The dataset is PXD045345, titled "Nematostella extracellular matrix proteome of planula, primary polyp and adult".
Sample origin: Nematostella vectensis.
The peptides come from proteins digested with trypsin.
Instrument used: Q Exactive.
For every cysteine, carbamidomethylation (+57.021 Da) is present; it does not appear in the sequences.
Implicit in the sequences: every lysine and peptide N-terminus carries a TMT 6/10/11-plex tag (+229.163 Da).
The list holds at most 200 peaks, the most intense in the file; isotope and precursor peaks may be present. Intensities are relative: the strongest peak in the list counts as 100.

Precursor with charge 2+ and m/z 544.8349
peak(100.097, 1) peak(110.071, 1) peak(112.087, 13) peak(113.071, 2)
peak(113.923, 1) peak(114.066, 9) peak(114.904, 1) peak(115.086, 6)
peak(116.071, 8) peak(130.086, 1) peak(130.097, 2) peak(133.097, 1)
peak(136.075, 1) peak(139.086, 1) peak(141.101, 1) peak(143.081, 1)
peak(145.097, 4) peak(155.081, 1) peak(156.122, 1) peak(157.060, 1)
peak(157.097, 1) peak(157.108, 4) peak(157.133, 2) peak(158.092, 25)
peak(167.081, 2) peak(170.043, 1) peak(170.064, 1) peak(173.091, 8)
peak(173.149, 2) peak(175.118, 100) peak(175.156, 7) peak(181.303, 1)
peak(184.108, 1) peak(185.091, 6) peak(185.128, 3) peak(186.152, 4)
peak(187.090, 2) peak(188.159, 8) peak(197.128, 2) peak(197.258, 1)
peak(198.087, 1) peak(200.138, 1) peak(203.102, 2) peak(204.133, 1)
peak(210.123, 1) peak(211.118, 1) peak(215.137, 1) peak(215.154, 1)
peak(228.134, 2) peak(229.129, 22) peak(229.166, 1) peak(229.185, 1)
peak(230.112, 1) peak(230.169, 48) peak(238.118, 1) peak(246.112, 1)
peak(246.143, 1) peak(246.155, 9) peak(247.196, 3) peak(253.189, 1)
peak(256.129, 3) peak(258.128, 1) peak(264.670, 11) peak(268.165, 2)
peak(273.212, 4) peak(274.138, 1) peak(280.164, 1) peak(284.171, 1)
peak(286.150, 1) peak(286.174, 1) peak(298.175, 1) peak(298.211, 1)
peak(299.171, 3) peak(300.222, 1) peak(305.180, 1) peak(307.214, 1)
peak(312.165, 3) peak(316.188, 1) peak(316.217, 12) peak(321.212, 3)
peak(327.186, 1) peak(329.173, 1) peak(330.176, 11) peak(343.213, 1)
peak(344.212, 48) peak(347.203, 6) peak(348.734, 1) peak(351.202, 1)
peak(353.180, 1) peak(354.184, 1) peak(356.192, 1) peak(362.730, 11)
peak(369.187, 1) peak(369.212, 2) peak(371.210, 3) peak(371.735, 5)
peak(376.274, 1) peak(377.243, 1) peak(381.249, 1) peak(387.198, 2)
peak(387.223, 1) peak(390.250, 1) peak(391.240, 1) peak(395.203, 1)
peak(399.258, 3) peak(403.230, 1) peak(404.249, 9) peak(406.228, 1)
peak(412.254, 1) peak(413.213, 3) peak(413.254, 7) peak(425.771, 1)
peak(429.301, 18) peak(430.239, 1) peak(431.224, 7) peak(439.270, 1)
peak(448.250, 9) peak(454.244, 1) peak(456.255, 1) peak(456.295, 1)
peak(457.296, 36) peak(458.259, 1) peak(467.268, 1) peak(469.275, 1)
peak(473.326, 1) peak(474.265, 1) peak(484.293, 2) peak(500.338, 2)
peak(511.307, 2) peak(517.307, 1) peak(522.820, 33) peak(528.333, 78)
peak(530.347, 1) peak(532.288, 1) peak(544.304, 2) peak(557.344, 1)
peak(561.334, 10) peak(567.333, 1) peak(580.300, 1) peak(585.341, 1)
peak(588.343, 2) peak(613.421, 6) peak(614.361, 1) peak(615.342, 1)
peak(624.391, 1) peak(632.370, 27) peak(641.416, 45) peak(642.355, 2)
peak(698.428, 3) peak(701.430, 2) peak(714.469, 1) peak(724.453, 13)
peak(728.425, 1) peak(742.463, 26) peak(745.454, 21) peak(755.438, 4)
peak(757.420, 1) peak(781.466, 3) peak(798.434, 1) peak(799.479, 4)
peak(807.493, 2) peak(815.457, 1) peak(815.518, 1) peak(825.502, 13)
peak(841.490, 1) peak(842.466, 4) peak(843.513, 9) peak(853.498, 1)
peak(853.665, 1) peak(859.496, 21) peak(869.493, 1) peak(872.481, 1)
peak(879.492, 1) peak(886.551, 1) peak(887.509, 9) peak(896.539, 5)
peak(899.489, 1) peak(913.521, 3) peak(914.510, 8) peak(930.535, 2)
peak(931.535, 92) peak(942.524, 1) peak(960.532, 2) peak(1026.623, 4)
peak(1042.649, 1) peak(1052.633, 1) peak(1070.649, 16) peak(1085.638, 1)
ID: NIAITTAR - confident, 99%
PTMs: only the fixed ones | Calculated mass: 1087.6552 Da | Error: -0.0 ppm | Share of listed intensity explained: 63% | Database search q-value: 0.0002 | Taxon: Nematostella vectensis | Order not shown by the fragments: none
Ion assignments: 112.087 [imm. R-NH3] | 145.097 [internal TA-CO] | 155.081 [internal TA-H2O] | 157.108 [y(1)-H2O] | 157.133 [internal IA-CO] | 158.092 [y(1)-NH3] | 173.091 [internal TA] | 175.118 [y(1)] | 185.091 [internal TT-H2O] | 185.128 [internal IA] | 197.128 [internal IT-H2O] | 203.102 [internal TT] | 215.137 [internal IT] | 229.129 [y(2)-NH3] | 230.169 [tag ion] | 246.155 [y(2)] | 256.129 [internal TTA-H2O] | 268.165 [internal AIT-H2O] | 274.138 [internal TTA] | 286.174 [internal AIT] | 298.175 [internal ITT-H2O] | 298.211 [internal IAI] | 316.188 [internal ITT] | 316.217 [a(1)] | 330.176 [y(3)-NH3] | 344.212 [b(1)] | 347.203 [y(3)] | 387.223 [internal AITT] | 399.258 [internal IAIT] | 429.301 [a(2)] | 430.239 [y(4)-H2O] | 431.224 [y(4)-NH3] | 448.250 [y(4)] | 457.296 [b(2)] | 500.338 [a(3)] | 511.307 [b(3)-NH3] | 528.333 [b(3)] | 561.334 [y(5)] | 613.421 [a(4)] | 614.361 [y(6)-H2O] | 615.342 [y(6)-NH3] | 624.391 [b(4)-NH3] | 632.370 [y(6)] | 641.416 [b(4)] | 714.469 [a(5)] | 724.453 [b(5)-H2O] | 728.425 [y(7)-NH3] | 742.463 [b(5)] | 745.454 [y(7)] | 815.518 [a(6)] | 825.502 [b(6)-H2O] | 843.513 [b(6)] | 896.539 [b(7)-H2O]